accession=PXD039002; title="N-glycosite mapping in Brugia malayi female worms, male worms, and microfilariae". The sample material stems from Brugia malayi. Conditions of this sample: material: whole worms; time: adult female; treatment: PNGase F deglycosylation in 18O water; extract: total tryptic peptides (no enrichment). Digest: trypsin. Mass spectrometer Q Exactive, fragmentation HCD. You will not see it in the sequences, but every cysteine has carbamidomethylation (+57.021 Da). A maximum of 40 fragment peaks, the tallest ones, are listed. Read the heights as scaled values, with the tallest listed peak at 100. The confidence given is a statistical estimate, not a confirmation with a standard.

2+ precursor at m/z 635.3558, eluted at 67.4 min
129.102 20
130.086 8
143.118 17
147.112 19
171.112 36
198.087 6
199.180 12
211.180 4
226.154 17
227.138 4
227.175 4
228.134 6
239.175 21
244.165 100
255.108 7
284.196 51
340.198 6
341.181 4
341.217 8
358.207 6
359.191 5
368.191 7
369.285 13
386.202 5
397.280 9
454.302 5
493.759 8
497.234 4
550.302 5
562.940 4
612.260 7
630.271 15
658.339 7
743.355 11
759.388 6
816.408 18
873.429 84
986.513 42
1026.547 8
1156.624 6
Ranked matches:
1. IGIIGGTGLEDPK (almost certain, 99%)
Elemental formula: C56H96N14O19
Monoisotopic mass: 1268.6976 Da
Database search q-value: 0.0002
Source protein: S-methyl-5'-thioadenosine phosphorylase (Bm1716, A0A0K0J2R9)
Protein positions: 5-17
Protein's organism: Brugia malayi
Assigned peaks: 129.102: y1-H2O; 130.086: y1-NH3; 143.118: a2; 147.112: y1; 171.112: b2; 199.180: internal II-CO; 226.154: y2-H2O; 227.138: y2-NH3; 227.175: internal II; 228.134: internal IGG; 244.165: y2; 284.196: b3; 341.181: y3-H2O; 341.217: internal GIIG; 359.191: y3; 369.285: a4; 397.280: b4; 454.302: b5; 493.759: y10^2; 550.302: y11^2; 658.339: y6; 759.388: y7; 816.408: y8; 873.429: y9; 986.513: y10; 1026.547: b11; 1156.624: y12